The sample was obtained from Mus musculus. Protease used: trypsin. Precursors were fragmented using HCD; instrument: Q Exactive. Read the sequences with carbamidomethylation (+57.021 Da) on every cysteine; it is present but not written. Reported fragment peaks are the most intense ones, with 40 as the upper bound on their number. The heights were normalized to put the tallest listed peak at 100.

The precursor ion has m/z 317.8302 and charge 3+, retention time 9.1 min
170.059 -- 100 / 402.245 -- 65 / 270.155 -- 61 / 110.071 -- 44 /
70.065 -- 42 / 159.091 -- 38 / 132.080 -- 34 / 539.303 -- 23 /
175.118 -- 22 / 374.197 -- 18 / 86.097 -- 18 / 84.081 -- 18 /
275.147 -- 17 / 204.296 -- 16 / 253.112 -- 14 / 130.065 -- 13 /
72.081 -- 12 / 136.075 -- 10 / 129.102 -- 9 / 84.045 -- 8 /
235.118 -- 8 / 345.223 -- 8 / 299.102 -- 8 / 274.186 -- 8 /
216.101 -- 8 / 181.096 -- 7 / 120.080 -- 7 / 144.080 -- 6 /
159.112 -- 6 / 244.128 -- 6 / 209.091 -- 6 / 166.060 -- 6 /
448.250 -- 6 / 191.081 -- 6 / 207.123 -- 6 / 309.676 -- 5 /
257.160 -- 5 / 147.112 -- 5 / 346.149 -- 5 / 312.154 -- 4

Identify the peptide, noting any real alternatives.
WEPHGAVR
ID confidence: 99%

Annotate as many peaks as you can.
175.118 is y1; 274.186 is y2; 345.223 is y3; 402.245 is y4; 539.303 is y5; 270.155 is y5²⁺; 257.160 is y2-NH3; 374.197 is y7-H2O²⁺; 312.154 is precursor-NH3³⁺; 207.123 is int PH-CO; 235.118 is int PH; 70.065 is Imm-P; 72.081 is Imm-V; 84.045 is Imm-E-H2O; 110.071 is Imm-H; 159.091 is Imm-W